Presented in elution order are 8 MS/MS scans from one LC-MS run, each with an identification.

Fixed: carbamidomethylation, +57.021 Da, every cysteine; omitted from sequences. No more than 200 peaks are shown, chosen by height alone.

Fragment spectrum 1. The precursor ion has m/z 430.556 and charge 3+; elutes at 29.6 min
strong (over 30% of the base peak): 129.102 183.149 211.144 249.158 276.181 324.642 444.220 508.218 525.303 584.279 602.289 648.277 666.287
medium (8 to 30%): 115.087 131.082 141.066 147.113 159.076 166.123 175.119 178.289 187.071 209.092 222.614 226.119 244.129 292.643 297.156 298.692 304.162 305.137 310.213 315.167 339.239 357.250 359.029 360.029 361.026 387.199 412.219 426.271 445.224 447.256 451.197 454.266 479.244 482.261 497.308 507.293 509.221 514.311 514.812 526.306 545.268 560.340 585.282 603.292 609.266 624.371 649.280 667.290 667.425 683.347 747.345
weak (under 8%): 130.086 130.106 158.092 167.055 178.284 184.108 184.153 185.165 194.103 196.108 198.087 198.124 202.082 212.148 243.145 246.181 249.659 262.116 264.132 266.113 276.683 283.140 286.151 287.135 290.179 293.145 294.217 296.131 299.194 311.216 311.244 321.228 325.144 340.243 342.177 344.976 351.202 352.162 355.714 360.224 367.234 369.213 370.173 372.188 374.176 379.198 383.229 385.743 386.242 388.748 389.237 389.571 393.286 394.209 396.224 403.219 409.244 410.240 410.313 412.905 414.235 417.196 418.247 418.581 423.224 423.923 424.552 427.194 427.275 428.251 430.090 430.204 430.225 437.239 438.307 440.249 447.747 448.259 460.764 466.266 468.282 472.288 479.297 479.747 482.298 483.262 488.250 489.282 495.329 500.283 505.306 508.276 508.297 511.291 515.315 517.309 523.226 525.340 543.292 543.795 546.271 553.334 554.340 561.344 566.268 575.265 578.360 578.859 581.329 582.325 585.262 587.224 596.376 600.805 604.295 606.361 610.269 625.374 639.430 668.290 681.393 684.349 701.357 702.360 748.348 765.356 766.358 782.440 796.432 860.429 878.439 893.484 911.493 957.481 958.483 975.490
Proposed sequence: ADKPLVGTGM[Oxidation]ER (99%)
Intensity explained: 51%; Taxon: Escherichia coli
Identified fragments: 602.289 = y6-CH4SO+, 525.303 = b5+, 666.287 = y6+, 508.218 = y4+, 444.220 = y4-CH4SO+, 648.277 = y6-H2O+, 324.642 = y6-H2O++, 159.076 = a2+, 667.290 = y6+ 13C, 603.292 = y6-CH4SO+ 13C, 175.119 = y1+, 545.268 = y5-CH4SO+, 609.266 = y5+, 339.239 = int(KPL), 526.306 = b5+ 13C, 747.345 = y7-H2O+, 509.221 = y4+ 13C, 497.308 = a5+, 387.199 = y3-CH4SO+, 304.162 = y2+, 187.071 = b2+, 310.213 = int(PLV), 305.137 = y5++, 507.293 = b5-H2O+, 297.156 = b3-H2O+, 315.167 = b3+, 451.197 = y3+, 454.266 = int(DKPL), 479.244 = y9-H2O++, 649.280 = y6-H2O+ 13C, 624.371 = b6+, 445.224 = y4-CH4SO+ 13C, 412.219 = b4+, 765.356 = y7+, 681.393 = b7+, 701.357 = y7-CH4SO+, 479.747 = y9-H2O++ 13C, 748.348 = y7-H2O+ 13C, 911.493 = y9-CH4SO+, 957.481 = y9-H2O+, 604.295 = y6-CH4SO+ 13C2, 325.144 = y6-H2O++ 13C, 367.234 = int(PLVG), 782.440 = b8+, 610.269 = y5+ 13C, 668.290 = y6+ 13C2, 546.271 = y5-CH4SO+ 13C, 596.376 = a6+, 438.307 = int(KPLV), 488.250 = y9++, 296.131 = y5-H2O++, 975.490 = y9+, 340.243 = int(KPL) 13C, 508.297 = b5-H2O+ 13C, 287.135 = y2-NH3+, 860.429 = y8-H2O+, 625.374 = b6+ 13C, 508.276 = b5-NH3+, 543.292 = y10-H2O++, 374.176 = y7-H2O++, 606.361 = b6-H2O+, 702.360 = y7-CH4SO+ 13C, 286.151 = y2-H2O+, 878.439 = y8+, 543.795 = y10-H2O++ 13C, 468.282 = int(PLVGT), 394.209 = b4-H2O+, 766.358 = y7+ 13C, 424.552 = p-H2O+++, 600.805 = y11-H2O++, 311.216 = int(PLV) 13C, 158.092 = y1-NH3+, 958.483 = y9-H2O+ 13C

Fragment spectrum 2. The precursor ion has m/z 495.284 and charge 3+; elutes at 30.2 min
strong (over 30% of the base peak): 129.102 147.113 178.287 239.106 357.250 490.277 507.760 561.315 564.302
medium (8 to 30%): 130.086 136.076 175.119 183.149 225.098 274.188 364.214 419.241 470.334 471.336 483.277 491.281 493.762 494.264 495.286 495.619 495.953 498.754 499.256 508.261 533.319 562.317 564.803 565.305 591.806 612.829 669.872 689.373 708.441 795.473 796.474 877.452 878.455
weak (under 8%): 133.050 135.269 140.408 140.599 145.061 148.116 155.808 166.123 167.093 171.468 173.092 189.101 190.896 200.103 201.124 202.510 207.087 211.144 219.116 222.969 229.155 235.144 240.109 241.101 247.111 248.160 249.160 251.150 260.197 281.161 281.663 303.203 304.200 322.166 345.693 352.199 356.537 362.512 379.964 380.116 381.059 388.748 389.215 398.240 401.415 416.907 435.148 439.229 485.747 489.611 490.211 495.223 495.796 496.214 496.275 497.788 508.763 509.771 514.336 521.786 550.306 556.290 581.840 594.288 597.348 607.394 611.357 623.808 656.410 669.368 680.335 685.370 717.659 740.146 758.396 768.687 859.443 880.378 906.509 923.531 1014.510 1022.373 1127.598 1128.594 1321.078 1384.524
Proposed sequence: RVYAAQSTHLPLK (99%)
Intensity explained: 59%; Taxon: Escherichia coli
Identified fragments: 561.315 = b5+, 490.277 = b4+, 147.113 = y1+, 129.102 = y1-H2O+, 507.760 = b9++, 357.250 = y3+, 564.302 = b10++, 508.261 = b9++ 13C, 495.286 = p+++, 130.086 = y1-NH3+, 136.076 = imm(Y), 564.803 = b10++ 13C, 498.754 = b9-H2O++, 495.619 = p+++ 13C, 470.334 = y4+, 533.319 = a5+, 562.317 = b5+ 13C, 419.241 = b3+, 795.473 = y7+, 499.256 = b9-H2O++ 13C, 495.953 = p+++ 13C2, 877.452 = b8+, 491.281 = b4+ 13C, 878.455 = b8+ 13C, 612.829 = b11++, 565.305 = b10++ 13C2, 689.373 = b6+, 708.441 = y6+, 183.149 = int(LP-CO), 796.474 = y7+ 13C, 471.336 = y4+ 13C, 669.872 = b12++ 13C, 260.197 = y2+, 439.229 = b8++, 281.161 = b5++, 304.200 = y5++, 1127.598 = b10+, 859.443 = b8-H2O+, 251.150 = int(HL), 1014.510 = b9+, 508.763 = b9++ 13C2, 489.611 = p-NH3+++, 758.396 = b7-H2O+, 906.509 = y8-NH3+, 398.240 = y7++, 669.368 = b12++, 211.144 = int(LP), 923.531 = y8+, 352.199 = int(THL), 200.103 = int(AQ), 607.394 = y5+, 148.116 = y1+ 13C, 1128.594 = b10+ 13C, 497.788 = y9++, 281.663 = b5++ 13C

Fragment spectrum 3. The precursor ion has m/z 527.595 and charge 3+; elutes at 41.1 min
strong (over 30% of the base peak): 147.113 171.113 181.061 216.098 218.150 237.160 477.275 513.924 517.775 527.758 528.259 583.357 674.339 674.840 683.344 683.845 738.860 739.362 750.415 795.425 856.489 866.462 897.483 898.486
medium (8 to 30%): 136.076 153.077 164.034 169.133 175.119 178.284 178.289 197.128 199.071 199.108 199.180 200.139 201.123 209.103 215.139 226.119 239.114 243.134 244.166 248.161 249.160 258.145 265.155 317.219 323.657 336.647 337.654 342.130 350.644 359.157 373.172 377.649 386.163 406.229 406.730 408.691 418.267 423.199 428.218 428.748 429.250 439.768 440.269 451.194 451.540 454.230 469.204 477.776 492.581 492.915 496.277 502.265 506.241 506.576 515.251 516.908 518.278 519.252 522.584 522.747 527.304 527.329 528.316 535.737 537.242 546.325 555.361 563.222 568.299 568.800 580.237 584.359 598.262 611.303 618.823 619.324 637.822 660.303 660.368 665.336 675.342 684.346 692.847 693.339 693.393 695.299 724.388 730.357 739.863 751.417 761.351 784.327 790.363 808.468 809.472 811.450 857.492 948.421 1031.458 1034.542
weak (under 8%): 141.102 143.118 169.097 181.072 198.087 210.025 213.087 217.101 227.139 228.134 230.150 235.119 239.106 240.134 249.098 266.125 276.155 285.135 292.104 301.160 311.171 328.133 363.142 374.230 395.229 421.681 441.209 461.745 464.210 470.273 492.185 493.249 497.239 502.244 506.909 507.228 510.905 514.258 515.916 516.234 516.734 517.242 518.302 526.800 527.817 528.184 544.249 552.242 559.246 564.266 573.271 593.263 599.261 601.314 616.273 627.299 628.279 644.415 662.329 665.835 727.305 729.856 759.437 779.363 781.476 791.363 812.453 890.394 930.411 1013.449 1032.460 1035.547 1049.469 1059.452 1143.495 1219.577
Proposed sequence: SQETTHFGFQTVAK (99%)
Intensity explained: 34%; Taxon: Escherichia coli
Identified fragments: 147.113 = y1+, 216.098 = b2+, 750.415 = y7+, 674.339 = y12-H2O++, 739.362 = y13-NH3++ 13C, 897.483 = y8+, 683.344 = y12++, 218.150 = y2+, 738.860 = y13-NH3++, 683.845 = y12++ 13C, 517.775 = y9++, 674.840 = y12-H2O++ 13C, 898.486 = y8+ 13C, 518.278 = y9++ 13C, 618.823 = y11++, 265.155 = y5-NH3++, 751.417 = y7+ 13C, 739.863 = y13-NH3++ 13C2, 199.071 = b2-NH3+, 619.324 = y11++ 13C, 418.267 = y4+, 568.299 = y10++, 568.800 = y10++ 13C, 675.342 = y12-H2O++ 13C2, 684.346 = y12++ 13C2, 317.219 = y3+, 1034.542 = y9+, 469.204 = int(ETTH), 546.325 = y5+, 693.393 = y6+, 201.123 = y2-NH3+, 200.139 = y2-H2O+, 359.157 = int(QET), 198.087 = b2-H2O+, 1035.547 = y9+ 13C, 217.101 = b2+ 13C

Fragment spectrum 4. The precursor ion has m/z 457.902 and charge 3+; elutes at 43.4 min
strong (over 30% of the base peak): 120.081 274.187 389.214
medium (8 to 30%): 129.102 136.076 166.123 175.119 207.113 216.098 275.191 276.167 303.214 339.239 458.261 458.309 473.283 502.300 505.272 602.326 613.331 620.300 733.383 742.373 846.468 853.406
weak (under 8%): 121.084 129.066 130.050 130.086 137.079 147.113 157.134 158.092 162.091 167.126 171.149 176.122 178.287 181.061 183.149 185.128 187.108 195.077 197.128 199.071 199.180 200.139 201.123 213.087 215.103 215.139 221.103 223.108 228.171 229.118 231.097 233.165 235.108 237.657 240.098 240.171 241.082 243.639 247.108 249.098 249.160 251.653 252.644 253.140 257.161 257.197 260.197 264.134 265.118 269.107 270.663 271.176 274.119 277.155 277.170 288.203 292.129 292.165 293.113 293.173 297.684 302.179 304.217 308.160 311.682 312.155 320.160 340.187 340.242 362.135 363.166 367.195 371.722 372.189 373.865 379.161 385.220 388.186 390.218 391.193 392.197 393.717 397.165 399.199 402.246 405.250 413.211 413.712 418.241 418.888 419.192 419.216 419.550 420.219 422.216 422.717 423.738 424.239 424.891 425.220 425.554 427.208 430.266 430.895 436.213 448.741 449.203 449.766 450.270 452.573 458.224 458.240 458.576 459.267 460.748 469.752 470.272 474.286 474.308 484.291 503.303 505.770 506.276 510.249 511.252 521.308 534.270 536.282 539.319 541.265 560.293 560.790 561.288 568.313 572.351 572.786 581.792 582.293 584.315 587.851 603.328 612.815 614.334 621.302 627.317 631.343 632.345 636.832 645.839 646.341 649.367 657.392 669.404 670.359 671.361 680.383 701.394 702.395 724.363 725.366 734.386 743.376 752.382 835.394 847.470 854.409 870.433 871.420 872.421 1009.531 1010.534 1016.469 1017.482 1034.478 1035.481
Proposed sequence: FSQYLLDSDKR (99%)
Intensity explained: 27%; Taxon: Escherichia coli
Identified fragments: 120.081 = imm(F), 175.119 = y1+, 136.076 = imm(Y), 303.214 = y2+, 733.383 = y6+, 620.300 = y5+, 207.113 = a2+, 846.468 = y7+, 505.272 = y4+, 1009.531 = y8+, 734.386 = y6+ 13C, 379.161 = int(SQY), 621.302 = y5+ 13C, 158.092 = y1-NH3+, 235.108 = b2+, 121.084 = imm(F) 13C, 1010.534 = y8+ 13C, 847.470 = y7+ 13C, 367.195 = y6++, 560.790 = y9-NH3++, 506.276 = y4+ 13C, 612.815 = y10++, 560.293 = y9-H2O++, 304.217 = y2+ 13C, 423.738 = y7++, 253.140 = y4++, 137.079 = imm(Y) 13C, 424.239 = y7++ 13C, 363.166 = b3+, 176.122 = y1+ 13C, 418.241 = y3+, 561.288 = y9-NH3++ 13C

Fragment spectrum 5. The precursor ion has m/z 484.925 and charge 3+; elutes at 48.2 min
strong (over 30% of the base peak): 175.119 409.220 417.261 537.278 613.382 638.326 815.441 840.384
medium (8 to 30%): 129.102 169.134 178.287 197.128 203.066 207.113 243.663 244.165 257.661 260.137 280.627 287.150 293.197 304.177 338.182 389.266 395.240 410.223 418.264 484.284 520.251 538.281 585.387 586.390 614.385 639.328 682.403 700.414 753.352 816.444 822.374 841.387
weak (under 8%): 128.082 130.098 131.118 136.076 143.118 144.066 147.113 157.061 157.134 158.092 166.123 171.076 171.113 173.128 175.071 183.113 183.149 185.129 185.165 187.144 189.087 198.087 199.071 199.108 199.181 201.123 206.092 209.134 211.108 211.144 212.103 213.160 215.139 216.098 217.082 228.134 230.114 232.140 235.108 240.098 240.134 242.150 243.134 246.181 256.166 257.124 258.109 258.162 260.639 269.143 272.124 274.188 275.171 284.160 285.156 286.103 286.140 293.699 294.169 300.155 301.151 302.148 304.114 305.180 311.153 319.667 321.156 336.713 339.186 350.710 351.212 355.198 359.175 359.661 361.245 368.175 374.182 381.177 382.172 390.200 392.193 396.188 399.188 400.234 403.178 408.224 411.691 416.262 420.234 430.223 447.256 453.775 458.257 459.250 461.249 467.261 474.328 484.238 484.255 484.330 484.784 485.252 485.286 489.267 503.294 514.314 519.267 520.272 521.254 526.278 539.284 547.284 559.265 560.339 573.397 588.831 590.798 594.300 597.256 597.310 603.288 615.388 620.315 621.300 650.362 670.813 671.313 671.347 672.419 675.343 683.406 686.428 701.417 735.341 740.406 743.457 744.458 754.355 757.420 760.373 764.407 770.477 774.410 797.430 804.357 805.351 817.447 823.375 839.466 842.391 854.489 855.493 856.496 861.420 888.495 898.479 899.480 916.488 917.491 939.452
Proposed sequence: FRIPVSDTQAYR (99%)
Intensity explained: 70%; Taxon: Escherichia coli
Identified fragments: 417.261 = b3+, 409.220 = y3+, 537.278 = y4+, 613.382 = b5+, 815.441 = b7+, 840.384 = y7+, 638.326 = y5+, 175.119 = y1+, 585.387 = a5+, 338.182 = y2+, 753.352 = y6+, 304.177 = b2+, 418.264 = b3+ 13C, 816.444 = b7+ 13C, 614.385 = b5+ 13C, 257.661 = b4++, 822.374 = y7-H2O+, 841.387 = y7+ 13C, 520.251 = y4-NH3+, 700.414 = b6+, 538.281 = y4+ 13C, 410.223 = y3+ 13C, 287.150 = b2-NH3+, 639.328 = y5+ 13C, 207.113 = int(AY-CO), 389.266 = a3+, 169.134 = int(PV-CO), 586.390 = a5+ 13C, 203.066 = int(SD), 682.403 = b6-H2O+, 197.128 = int(PV), 136.076 = imm(Y), 754.355 = y6+ 13C, 230.114 = int(TQ), 735.341 = y6-H2O+, 258.162 = b4++ 13C, 672.419 = a6+, 321.156 = y2-NH3+, 189.087 = int(DT-CO), 701.417 = b6+ 13C, 217.082 = int(DT), 823.375 = y7-H2O+ 13C, 286.103 = int(SDT-H2O), 235.108 = int(AY), 368.175 = y6-H2O++, 898.479 = b8-H2O+, 350.710 = b6++, 209.134 = b3++, 817.447 = b7+ 13C2, 521.254 = y4-NH3+ 13C, 916.488 = b8+, 199.071 = int(DT-H2O), 175.071 = int(SD-CO), 514.314 = b4+, 158.092 = y1-NH3+, 339.186 = y2+ 13C, 319.667 = y5++, 392.193 = y3-NH3+, 399.188 = int(PVSD), 311.153 = y5-NH3++, 212.103 = int(TQ-H2O), 842.391 = y7+ 13C2, 305.180 = b2+ 13C, 304.114 = int(SDT), 351.212 = b6++ 13C, 797.430 = b7-H2O+, 411.691 = y7-H2O++, 519.267 = y4-H2O+, 284.160 = int(PVS), 621.300 = y5-NH3+, 620.315 = y5-H2O+, 917.491 = b8+ 13C, 269.143 = y4++, 683.406 = b6-H2O+ 13C, 408.224 = b7++, 400.234 = b3-NH3+, 615.388 = b5+ 13C2, 211.144 = int(IP), 888.495 = a8+, 939.452 = y8+, 539.284 = y4+ 13C2, 301.151 = int(TQA), 899.480 = b8-H2O+ 13C, 520.272 = y4-H2O+ 13C, 183.149 = int(IP-CO)

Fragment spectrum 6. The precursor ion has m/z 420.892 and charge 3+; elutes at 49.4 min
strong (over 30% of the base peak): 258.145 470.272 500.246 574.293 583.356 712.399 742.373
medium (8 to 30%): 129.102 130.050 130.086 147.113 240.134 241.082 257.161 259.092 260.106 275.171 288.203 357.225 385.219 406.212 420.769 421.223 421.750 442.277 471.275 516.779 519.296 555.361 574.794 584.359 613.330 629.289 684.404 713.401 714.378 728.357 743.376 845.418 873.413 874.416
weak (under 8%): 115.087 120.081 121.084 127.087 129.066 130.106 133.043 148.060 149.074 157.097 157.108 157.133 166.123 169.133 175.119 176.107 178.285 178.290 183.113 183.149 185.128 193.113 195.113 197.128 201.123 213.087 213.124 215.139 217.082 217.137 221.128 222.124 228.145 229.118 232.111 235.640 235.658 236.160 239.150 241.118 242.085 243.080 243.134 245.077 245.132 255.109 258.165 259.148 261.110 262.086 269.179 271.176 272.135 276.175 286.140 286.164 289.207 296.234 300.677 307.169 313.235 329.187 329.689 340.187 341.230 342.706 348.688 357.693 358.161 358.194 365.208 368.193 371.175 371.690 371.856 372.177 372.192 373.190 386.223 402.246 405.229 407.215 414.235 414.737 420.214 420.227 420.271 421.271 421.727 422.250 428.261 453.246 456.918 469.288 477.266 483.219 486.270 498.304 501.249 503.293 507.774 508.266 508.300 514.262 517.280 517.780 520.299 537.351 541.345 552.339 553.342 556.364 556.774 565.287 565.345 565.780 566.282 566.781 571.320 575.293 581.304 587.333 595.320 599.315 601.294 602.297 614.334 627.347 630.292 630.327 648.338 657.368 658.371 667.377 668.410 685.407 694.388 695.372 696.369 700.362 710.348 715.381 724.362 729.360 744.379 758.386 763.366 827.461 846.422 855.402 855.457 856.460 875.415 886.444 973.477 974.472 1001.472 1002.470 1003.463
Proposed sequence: LDRIDELMQK (99%)
Intensity explained: 39%; Taxon: Escherichia coli
Identified fragments: 742.373 = b6+, 574.293 = y9++, 258.145 = y2-NH3+, 500.246 = int(DRID), 406.212 = y3+, 613.330 = b5+, 129.102 = y1-H2O+, 574.794 = y9++ 13C, 147.113 = y1+, 357.225 = a3+, 385.219 = b3+, 257.161 = y2-H2O+, 743.376 = b6+ 13C, 275.171 = y2+, 130.086 = y1-NH3+, 714.378 = a6+, 516.779 = y8++, 519.296 = y4+, 614.334 = b5+ 13C, 565.780 = y9-NH3++, 501.249 = int(DRID) 13C, 566.282 = y9-NH3++ 13C, 575.293 = y9++ 13C2, 565.287 = y9-H2O++, 648.338 = y5+, 855.457 = b7+, 517.280 = y8++ 13C, 201.123 = a2+, 715.381 = a6+ 13C, 407.215 = y3+ 13C, 514.262 = int(RIDE), 724.362 = b6-H2O+, 307.169 = b5++, 358.161 = int(IDE), 259.148 = y2-NH3+ 13C, 386.223 = b3+ 13C, 520.299 = y4+ 13C, 630.327 = y5-H2O+, 744.379 = b6+ 13C2, 508.266 = y8-NH3++, 229.118 = b2+, 371.690 = b6++, 763.366 = y6+, 368.193 = b3-NH3+, 498.304 = b4+, 856.460 = b7+ 13C, 507.774 = y8-H2O++, 517.780 = y8++ 13C2, 130.106 = y1-H2O+ 13C, 373.190 = int(LMQ), 595.320 = b5-H2O+, 372.192 = b6++ 13C, 193.113 = b3++, 258.165 = y2-H2O+ 13C, 566.781 = y9-NH3++ 13C2, 276.175 = y2+ 13C, 827.461 = a7+

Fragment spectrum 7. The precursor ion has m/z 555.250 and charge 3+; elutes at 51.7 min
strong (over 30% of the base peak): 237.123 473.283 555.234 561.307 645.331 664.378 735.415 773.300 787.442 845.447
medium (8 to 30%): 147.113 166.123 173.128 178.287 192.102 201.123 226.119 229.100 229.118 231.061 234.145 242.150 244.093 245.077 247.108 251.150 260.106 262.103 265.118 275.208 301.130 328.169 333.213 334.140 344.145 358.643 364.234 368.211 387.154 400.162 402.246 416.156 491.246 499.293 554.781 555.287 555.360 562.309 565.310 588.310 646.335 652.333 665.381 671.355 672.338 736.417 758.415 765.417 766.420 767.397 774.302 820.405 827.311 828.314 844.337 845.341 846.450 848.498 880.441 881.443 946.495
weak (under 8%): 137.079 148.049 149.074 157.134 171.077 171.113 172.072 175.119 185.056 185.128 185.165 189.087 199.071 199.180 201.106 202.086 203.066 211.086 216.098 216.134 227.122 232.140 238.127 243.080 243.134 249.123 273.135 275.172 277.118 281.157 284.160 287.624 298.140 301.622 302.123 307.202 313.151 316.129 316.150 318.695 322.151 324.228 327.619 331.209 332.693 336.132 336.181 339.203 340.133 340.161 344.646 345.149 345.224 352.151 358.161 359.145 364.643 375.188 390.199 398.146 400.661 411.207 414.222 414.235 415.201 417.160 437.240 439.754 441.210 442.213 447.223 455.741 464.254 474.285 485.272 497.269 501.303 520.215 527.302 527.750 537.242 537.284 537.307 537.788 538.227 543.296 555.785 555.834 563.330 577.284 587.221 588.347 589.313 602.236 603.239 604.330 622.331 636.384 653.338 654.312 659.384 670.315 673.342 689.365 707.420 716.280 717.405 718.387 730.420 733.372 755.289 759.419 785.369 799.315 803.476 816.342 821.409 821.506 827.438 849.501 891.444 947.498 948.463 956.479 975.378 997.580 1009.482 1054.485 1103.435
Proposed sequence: HYDWNGAMQPMVSK (99%)
Intensity explained: 22%; Taxon: Escherichia coli
Identified fragments: 561.307 = y5+, 773.300 = b6+, 844.337 = b7+, 820.405 = y7+, 672.338 = y6-NH3+, 234.145 = y2+, 333.213 = y3+, 562.309 = y5+ 13C, 328.169 = int(PMV), 827.311 = b7-NH3+, 416.156 = b3+, 260.106 = int(GAM), 358.643 = b5++, 845.341 = b7+ 13C, 301.130 = b2+, 671.355 = y6-H2O+, 774.302 = b6+ 13C, 147.113 = y1+, 828.314 = b7-NH3+ 13C, 387.154 = b6++, 301.622 = b4++, 689.365 = y6+, 398.146 = b3-H2O+, 821.409 = y7+ 13C, 602.236 = b4+, 673.342 = y6-NH3+ 13C, 464.254 = y4+, 816.342 = a7+, 755.289 = b6-H2O+, 273.135 = a2+, 975.378 = b8+, 336.181 = y6-H2O++, 216.134 = y2-H2O+, 359.145 = b5++ 13C, 716.280 = b5+, 415.201 = int(PMVS), 948.463 = y9+, 281.157 = y5++, 417.160 = b3+ 13C, 891.444 = y8+, 447.223 = y4-NH3+, 1103.435 = b9+, 302.123 = b4++ 13C, 543.296 = y5-H2O+, 603.239 = b4+ 13C

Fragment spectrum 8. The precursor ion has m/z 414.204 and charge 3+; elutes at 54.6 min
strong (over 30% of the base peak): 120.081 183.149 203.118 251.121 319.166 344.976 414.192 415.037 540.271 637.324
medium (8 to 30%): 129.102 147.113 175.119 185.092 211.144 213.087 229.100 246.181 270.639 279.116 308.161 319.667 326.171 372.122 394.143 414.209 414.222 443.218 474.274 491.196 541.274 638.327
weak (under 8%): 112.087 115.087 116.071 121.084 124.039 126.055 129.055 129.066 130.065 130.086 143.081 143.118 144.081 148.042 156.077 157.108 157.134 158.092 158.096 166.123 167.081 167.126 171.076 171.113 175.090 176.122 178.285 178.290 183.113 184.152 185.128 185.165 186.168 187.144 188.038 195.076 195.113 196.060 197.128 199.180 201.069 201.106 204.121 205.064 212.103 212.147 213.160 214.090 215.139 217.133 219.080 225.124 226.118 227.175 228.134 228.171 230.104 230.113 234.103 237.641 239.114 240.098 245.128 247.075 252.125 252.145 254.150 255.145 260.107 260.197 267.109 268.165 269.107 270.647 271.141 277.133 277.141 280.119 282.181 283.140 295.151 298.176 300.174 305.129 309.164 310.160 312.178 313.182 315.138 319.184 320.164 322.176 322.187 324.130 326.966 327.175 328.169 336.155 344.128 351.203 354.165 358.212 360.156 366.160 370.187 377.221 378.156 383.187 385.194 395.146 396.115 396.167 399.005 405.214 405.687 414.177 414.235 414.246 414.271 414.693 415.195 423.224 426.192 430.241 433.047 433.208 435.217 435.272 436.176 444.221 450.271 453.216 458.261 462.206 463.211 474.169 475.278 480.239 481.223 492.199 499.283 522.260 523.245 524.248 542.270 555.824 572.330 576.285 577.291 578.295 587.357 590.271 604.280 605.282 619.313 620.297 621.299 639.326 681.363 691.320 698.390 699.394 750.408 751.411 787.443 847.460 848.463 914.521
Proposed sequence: FMDPLPPMHR (99%)
Intensity explained: 55%; Taxon: Escherichia coli
Identified fragments: 637.324 = y5+, 540.271 = y4+, 120.081 = imm(F), 319.166 = y5++, 251.121 = a2+, 183.149 = int(PL-CO), 638.327 = y5+ 13C, 175.119 = y1+, 394.143 = b3+, 541.274 = y4+ 13C, 213.087 = int(DP), 319.667 = y5++ 13C, 270.639 = y4++, 211.144 = int(PL), 443.218 = y3+, 185.092 = int(DP-CO), 491.196 = b4+, 326.171 = int(DPL), 279.116 = b2+, 229.100 = int(PM), 523.245 = y4-NH3+, 620.297 = y5-NH3+, 121.084 = imm(F) 13C, 312.178 = y2+, 295.151 = y2-NH3+, 463.211 = int(PPMH), 639.326 = y5+ 13C2, 344.128 = int(MDP), 604.280 = b5+, 247.075 = int(MD), 750.408 = y6+, 252.125 = a2+ 13C, 271.141 = y4++ 13C, 395.146 = b3+ 13C, 201.106 = int(PM-CO), 576.285 = a5+, 847.460 = y7+, 366.160 = int(PMH), 158.092 = y1-NH3+, 184.152 = int(PL-CO) 13C, 751.411 = y6+ 13C, 524.248 = y4-NH3+ 13C, 214.090 = int(DP) 13C, 492.199 = b4+ 13C, 848.463 = y7+ 13C, 621.299 = y5-NH3+ 13C, 112.087 = imm(R-NH3), 426.192 = y3-NH3+, 157.108 = y1-H2O+, 212.147 = int(PL) 13C, 269.107 = int(MH), 176.122 = y1+ 13C, 219.080 = int(MD-CO), 327.175 = int(DPL) 13C, 444.221 = y3+ 13C, 423.224 = int(DPLP), 280.119 = b2+ 13C, 230.104 = int(PM) 13C, 522.260 = y4-H2O+, 195.113 = int(PP), 605.282 = b5+ 13C, 313.182 = y2+ 13C

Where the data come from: Taxonomy: Escherichia coli. The study develops and validates false-discovery-rate estimation for protein-protein interactions identified by crosslinking mass spectrometry in E. coli. In this dataset, complexes affinity-purified from E. coli K12 strains with endogenously SPA-tagged RpoB, NusG or YacL were crosslinked with the photoactivatable crosslinker sulfo-SDA. Crosslinked peptides were separated by size exclusion and acquired per fraction in duplicate injections to map the binding site of YacL on RNA polymerase. Anti-FLAG pulldown with TEV elution; sulfo-SDA crosslinking (50-1000 µM) with UV stimulation at 365 nm; LysC/trypsin digestion; Superdex peptide SEC fractionation; nanoLC on 50 cm EASY-Spray C18; Orbitrap Fusion Lumos DDA with HCD; xiSEARCH. Proteolytic enzyme: trypsin. The instrument was Orbitrap Fusion Lumos.